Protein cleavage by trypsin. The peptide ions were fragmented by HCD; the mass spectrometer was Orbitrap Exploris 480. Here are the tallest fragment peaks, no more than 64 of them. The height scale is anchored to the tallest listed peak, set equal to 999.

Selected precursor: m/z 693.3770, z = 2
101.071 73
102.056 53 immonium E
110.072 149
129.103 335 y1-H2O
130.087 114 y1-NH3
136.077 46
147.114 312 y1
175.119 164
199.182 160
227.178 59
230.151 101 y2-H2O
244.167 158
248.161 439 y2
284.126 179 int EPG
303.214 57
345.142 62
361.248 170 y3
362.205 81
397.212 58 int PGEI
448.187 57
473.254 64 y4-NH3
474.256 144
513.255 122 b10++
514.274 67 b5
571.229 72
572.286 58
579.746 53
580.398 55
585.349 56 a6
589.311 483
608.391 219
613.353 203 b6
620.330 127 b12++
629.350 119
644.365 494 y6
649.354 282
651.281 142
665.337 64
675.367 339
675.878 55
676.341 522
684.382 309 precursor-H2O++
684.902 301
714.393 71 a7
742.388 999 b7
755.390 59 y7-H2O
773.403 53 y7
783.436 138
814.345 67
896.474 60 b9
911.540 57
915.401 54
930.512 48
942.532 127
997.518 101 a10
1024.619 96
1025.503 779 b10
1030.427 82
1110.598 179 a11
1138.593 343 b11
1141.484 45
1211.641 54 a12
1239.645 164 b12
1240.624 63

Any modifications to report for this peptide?
No, nothing to report.

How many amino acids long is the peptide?
Residues: 13.

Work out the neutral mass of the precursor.
Applying (m/z − 1.00728) × 2 yields 1384.739 Da.

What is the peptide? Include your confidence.
SRGNVVEPGEITK
Match probability: 0.99

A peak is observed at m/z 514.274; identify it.
Identity of m/z 514.274: b5 - the first 5 residues (SRGNV), charge 1+.

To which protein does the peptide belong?
Valine--tRNA ligase (valS, Q6LZP0, Methanococcus maripaludis), residues 532 to 544.